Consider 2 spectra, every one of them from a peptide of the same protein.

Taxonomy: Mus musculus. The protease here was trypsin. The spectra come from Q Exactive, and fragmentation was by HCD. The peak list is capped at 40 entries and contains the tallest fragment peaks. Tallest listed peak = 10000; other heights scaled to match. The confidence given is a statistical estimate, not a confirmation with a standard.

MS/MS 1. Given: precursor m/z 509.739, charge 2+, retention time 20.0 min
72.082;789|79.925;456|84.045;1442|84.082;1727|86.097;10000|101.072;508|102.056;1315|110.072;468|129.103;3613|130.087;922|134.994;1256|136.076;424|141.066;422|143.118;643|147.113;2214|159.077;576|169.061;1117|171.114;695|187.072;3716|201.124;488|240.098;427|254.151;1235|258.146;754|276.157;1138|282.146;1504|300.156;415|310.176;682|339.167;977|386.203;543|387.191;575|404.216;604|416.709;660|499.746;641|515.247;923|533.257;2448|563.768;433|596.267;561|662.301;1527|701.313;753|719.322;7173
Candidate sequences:
  EGLGEEQEK [0.99]
Assignments: immonium E-H2O (84.045); immonium K-NH3 (84.082); immonium L/I (86.097); immonium Q (101.072); a1 (102.056); y1-H2O (129.103); y1-NH3 (130.087); int GL-CO (143.118); y1 (147.113); a2 (159.077); b2-H2O (169.061); int GL (171.114); b2 (187.072); y2-H2O (258.146); y2 (276.157); b3-H2O (282.146); b3 (300.156); b4-H2O (339.167); y3-H2O (386.203); y3-NH3 (387.191); y3 (404.216); y7++ (416.709); y4-H2O (515.247); y4 (533.257); y5 (662.301); y6-H2O (701.313); y6 (719.322)

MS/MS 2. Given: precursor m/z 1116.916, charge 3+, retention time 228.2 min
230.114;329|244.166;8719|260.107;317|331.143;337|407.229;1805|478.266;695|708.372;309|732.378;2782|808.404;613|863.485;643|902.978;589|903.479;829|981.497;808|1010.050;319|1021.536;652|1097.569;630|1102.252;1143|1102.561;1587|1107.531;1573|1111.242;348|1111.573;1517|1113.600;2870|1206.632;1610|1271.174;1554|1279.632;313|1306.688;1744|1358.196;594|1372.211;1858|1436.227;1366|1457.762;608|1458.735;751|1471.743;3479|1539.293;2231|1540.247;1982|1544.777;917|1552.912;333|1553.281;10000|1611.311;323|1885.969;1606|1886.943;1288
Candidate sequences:
  TQFLEQAQRELAELLDRALWEAMQAYPK [0.90]
Assignments: b2 (230.114); y2 (244.166); int MQ (260.107); int AMQ (331.143); y3 (407.229); y4 (478.266); b12++ (708.372); y12++ (732.378); y7 (808.404); y15++ (902.978); y15++ isotope (903.479); b17++ (1021.536); b9 (1102.561); precursor-NH3+++ (1111.242); b19++ (1113.600); b20++ (1206.632); b21++ (1271.174); b22++ (1306.688); b23++ (1372.211); b24++ (1436.227); b25++ (1471.743); b13 (1544.777); b26++ (1553.281); b16 (1885.969)

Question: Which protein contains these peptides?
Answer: Sterol O-acyltransferase 2 (Soat2, O88908).

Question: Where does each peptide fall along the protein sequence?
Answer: EGLGEEQEK (12-20), TQFLEQAQRELAELLDRALWEAMQAYPK (49-76).

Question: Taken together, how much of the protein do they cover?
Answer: 37 of 525 amino acid residues (7%).